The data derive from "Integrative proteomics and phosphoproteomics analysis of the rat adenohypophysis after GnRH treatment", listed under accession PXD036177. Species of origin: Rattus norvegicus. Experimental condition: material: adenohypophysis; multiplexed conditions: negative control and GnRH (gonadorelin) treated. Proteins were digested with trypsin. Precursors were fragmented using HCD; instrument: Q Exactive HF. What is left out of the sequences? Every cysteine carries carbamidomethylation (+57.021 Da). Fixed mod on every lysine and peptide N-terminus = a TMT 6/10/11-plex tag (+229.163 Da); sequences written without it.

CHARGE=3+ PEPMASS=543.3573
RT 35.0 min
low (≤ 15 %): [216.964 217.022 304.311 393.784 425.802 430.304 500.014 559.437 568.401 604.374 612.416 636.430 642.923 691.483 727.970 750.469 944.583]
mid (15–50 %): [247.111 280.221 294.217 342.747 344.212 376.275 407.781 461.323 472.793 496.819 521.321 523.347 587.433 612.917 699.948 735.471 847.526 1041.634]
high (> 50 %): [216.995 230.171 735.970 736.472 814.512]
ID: KPPPNLFK
Confidence: 0.99
Next best: nothing close
Modifications: only the fixed ones
Formula: C70[13C]12H133N14[15N]3O16
Share of listed intensity explained: 37%
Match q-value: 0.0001
Protein match: Calpain-2 catalytic subunit (Capn2, Q07009)
Location: 219-226
Protein's organism: Rattus norvegicus
Measured neutral mass: 1627.050 Da
Assigned peaks: 230.171 = tag ion, 294.217 = b1^2, 342.747 = b2^2, 376.275 = y1, 472.793 = y6^2, 496.819 = b5^2, 521.321 = y7^2, 523.347 = y2, 559.437 = a1, 587.433 = b1, 636.430 = y3, 750.469 = y4, 847.526 = y5, 944.583 = y6, 1041.634 = y7